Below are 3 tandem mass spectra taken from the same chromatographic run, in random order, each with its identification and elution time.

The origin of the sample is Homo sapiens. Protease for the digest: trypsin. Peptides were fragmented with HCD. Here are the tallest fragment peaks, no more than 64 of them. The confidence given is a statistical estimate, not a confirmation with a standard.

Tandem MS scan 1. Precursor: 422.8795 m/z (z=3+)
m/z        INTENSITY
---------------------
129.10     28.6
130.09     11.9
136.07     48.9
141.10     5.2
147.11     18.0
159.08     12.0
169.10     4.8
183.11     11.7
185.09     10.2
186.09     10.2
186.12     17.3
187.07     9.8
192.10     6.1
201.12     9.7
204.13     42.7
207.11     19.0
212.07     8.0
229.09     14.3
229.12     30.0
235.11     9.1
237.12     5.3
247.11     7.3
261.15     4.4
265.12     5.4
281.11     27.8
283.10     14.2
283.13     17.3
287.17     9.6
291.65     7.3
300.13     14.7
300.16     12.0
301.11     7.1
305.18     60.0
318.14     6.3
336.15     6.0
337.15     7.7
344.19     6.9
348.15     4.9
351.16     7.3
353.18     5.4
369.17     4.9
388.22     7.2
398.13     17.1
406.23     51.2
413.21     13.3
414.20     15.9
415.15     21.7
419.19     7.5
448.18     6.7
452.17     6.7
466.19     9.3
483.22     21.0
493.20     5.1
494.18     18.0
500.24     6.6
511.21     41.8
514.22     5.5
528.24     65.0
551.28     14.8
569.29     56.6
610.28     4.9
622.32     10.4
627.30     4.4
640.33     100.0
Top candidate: IDANNVAYTTGK
Probability: 99%
Fragment assignments: 129.10: y1-H2O; 130.09: y1-NH3; 136.07: Imm-Y; 147.11: y1; 159.08: internal TG; 186.09: internal AN; 186.12: y2-H2O; 187.07: internal DA; 201.12: a2; 204.13: y2; 207.11: internal AY-CO; 229.09: internal NN; 229.12: b2; 235.11: internal AY; 237.12: internal YT-CO; 247.11: internal YT-H2O; 265.12: internal YT; 287.17: y3-H2O; 300.13: internal ANN; 300.16: b3; 301.11: internal DAN; 305.18: y3; 318.14: internal AYT-H2O; 336.15: internal AYT; 388.22: y4-H2O; 406.23: y4; 414.20: b4; 415.15: internal DANN; 500.24: a5; 511.21: b5-NH3; 528.24: b5; 551.28: y5-H2O; 569.29: y5; 610.28: b6-NH3; 622.32: y6-H2O; 627.30: b6; 640.33: y6
tR = 29.4 min

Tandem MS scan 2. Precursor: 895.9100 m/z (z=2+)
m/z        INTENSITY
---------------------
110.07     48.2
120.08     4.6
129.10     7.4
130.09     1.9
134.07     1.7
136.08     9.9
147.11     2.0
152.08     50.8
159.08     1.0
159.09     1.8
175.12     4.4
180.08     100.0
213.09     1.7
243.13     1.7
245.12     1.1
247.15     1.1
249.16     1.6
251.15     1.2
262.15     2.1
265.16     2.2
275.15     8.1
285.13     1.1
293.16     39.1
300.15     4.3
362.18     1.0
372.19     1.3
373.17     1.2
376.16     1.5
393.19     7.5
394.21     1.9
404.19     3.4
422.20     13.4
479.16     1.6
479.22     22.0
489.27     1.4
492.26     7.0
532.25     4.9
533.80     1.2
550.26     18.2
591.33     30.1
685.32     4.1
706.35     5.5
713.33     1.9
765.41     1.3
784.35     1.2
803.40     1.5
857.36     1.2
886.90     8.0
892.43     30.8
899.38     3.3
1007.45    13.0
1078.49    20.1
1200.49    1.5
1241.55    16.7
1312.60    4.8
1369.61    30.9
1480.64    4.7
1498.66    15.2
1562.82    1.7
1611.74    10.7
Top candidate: (+42.01)-HLEGAYADWDVVMSR
Probability: 99%
Fragment assignments: 110.07: Imm-H; 136.08: Imm-Y; 152.08: a1; 159.09: Imm-W; 175.12: y1; 180.08: b1; 243.13: internal LE; 245.12: y2-NH3; 262.15: y2; 265.16: a2; 275.15: b2-H2O; 293.16: b2; 300.15: internal LEG; 376.16: y3-NH3; 393.19: y3; 394.21: a3; 404.19: b3-H2O; 422.20: b3; 479.22: b4; 492.26: y4; 532.25: b5-H2O; 550.26: b5; 591.33: y5; 685.32: a6; 706.35: y6; 713.33: b6; 784.35: b7; 886.90: precursor-H2O^2; 892.43: y7; 899.38: b8; 1007.45: y8; 1078.49: y9; 1200.49: b10; 1241.55: y10; 1312.60: y11; 1369.61: y12; 1480.64: y13-H2O; 1498.66: y13; 1611.74: y14
tR = 48.5 min

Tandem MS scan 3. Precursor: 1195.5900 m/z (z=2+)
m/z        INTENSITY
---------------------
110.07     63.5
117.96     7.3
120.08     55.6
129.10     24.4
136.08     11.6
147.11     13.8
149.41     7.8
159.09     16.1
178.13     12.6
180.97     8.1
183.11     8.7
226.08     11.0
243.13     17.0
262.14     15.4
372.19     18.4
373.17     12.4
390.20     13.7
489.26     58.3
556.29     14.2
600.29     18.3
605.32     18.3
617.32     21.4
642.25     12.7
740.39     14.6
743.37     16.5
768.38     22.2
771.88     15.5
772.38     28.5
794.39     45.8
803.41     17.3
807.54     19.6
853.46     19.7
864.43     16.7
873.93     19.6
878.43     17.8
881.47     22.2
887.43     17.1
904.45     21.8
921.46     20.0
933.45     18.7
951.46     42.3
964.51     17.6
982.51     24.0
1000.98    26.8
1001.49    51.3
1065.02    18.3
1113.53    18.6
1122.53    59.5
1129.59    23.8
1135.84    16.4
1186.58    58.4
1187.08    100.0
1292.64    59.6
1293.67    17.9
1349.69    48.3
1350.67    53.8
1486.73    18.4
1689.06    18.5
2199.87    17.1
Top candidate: RMGFLYLTFYGHTWQVQDK
Probability: 99%
Fragment assignments: 110.07: Imm-H; 120.08: Imm-F; 129.10: y1-H2O; 136.08: Imm-Y; 147.11: y1; 159.09: Imm-W; 262.14: y2; 372.19: y3-H2O; 373.17: y3-NH3; 390.20: y3; 489.26: y4; 556.29: b9-H2O^2; 600.29: y5-NH3; 605.32: b5; 617.32: y5; 740.39: a6; 768.38: b6; 794.39: b13^2; 803.41: y6; 864.43: b7-NH3; 878.43: b14-H2O^2; 881.47: b7; 887.43: b14^2; 904.45: y7; 951.46: b15^2; 982.51: b8; 1000.98: b16^2; 1001.49: b16^2 isotope; 1065.02: b17^2; 1113.53: b18-H2O^2; 1122.53: b18^2; 1129.59: b9; 1186.58: precursor-H2O^2; 1187.08: precursor-NH3^2; 1292.64: b10; 1486.73: b12
tR = 57.8 min